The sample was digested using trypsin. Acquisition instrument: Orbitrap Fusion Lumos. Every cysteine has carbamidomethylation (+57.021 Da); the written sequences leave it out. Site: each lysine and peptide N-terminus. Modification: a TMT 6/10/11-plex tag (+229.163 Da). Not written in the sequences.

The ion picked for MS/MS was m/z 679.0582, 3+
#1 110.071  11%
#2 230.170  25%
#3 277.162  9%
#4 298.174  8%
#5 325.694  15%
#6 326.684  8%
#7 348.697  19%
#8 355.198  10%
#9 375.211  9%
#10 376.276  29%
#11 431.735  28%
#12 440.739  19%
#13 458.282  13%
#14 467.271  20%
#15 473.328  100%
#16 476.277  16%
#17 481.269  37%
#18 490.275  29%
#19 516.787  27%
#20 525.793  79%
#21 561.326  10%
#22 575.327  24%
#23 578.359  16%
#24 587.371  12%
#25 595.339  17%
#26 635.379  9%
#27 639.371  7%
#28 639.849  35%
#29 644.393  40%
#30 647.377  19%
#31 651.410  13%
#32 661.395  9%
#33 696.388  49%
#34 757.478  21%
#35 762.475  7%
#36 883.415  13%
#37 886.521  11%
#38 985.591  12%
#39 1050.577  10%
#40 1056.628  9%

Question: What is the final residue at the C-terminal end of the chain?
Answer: K = lysine.

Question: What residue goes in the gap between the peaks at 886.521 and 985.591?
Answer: The step is 99.070; valine (V) has residue mass 99.068 and matches it.

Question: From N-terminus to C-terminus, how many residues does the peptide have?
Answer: Residue count: 15.

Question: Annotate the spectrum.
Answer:
376.276	y1
473.328	y2
587.371	y3
644.393	y4
757.478	y5
886.521	y6
985.591	y7
1056.628	y8
458.282	b2
595.339	b3
298.174	b3^2
696.388	b4
348.697	b4^2
440.739	b6^2
490.275	b7^2
1050.577	b8
525.793	b8^2
575.327	b9^2
639.849	b10^2
431.735	b6-H2O^2
481.269	b7-H2O^2
516.787	b8-H2O^2
355.198	int(PSVA)
110.071	immonium H
230.170	tag ion

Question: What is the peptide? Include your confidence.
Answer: EVHTPSVAVELGNPK
Chance of being right: 0.99